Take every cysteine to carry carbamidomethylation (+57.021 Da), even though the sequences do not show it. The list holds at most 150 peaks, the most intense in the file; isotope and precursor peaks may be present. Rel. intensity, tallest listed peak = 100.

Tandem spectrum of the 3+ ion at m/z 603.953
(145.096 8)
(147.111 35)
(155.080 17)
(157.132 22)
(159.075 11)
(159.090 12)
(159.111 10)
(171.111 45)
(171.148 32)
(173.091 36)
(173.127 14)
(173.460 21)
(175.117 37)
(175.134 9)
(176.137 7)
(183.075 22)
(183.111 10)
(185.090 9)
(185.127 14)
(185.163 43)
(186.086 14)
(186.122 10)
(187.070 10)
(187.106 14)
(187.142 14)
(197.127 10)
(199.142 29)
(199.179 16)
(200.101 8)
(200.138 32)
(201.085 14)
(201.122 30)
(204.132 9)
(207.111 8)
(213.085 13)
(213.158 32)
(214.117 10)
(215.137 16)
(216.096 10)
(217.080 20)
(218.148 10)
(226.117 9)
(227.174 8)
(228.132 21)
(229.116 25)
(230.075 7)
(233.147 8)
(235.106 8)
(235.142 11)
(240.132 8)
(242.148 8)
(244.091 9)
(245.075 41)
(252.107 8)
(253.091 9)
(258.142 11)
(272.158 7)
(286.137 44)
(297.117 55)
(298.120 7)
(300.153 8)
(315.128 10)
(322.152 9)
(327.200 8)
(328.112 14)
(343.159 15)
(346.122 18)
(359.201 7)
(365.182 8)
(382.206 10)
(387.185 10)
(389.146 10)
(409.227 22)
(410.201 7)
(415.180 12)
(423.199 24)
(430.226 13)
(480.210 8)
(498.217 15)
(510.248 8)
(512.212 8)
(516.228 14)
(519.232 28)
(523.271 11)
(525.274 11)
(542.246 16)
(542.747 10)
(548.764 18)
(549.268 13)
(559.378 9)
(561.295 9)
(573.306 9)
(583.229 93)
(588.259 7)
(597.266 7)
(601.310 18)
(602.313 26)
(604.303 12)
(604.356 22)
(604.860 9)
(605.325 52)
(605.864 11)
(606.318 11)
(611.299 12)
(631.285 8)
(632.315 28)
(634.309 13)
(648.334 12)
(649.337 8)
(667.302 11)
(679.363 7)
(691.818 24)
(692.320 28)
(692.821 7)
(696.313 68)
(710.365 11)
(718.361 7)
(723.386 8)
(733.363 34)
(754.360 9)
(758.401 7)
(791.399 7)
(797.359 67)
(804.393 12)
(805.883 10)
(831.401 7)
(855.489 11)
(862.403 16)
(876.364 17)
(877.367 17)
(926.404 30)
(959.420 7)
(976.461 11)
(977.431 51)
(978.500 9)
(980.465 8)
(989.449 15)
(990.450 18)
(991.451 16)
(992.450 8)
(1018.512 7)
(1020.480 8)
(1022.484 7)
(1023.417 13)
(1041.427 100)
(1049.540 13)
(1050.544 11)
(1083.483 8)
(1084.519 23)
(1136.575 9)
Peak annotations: 147.111: y1 +K | 218.148: y2 +A | 365.182: y3 +M[Oxidation] | 631.285: y5 +HE | 831.401: y7 +TV | 1083.483: y9 +HD | 542.246: y9++ | 634.309: y11++ +AI | 691.818: y12++ +D | 201.085: b2 +EA | 315.128: b3 +N | 200.138: y2-H2O | 201.122: y2-NH3 | 430.226: y4-CH4SO | 510.248: y9-CH4SO++ | 183.075: b2-H2O | 297.117: b3-H2O | 410.201: b4-H2O | 173.091: a2 | 298.120: b3-H2O iso1 | 542.747: y9++ iso1 | 692.320: y12++ iso1 | 692.821: y12++ iso2
Peptide: EANLDAIHDTVHEM[Oxidation]AK (highly likely)
PTMs: oxidation on M14
Chemical formula: C75H120N22O28S
Calculated monoisotopic mass: 1808.8363 Da
Explained intensity: 16%
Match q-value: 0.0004
Precursor neutral mass: 1808.837 Da
Order not shown by the fragments: E1-A2, A6-I7, H8-D9, T10-V11, H12-E13

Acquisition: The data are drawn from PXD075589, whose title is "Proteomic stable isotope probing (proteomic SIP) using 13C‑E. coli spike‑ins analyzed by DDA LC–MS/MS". Sample details: organism: mouse gut microbiome with Escherichia coli spike-in; material: feces peptides spiked with E. coli peptides; treatment: 13C-labeled E. coli peptide spike-in; dose: 50 atom% 13C. Digestion protease: trypsin. Precursors were fragmented using HCD; instrument: Orbitrap Fusion.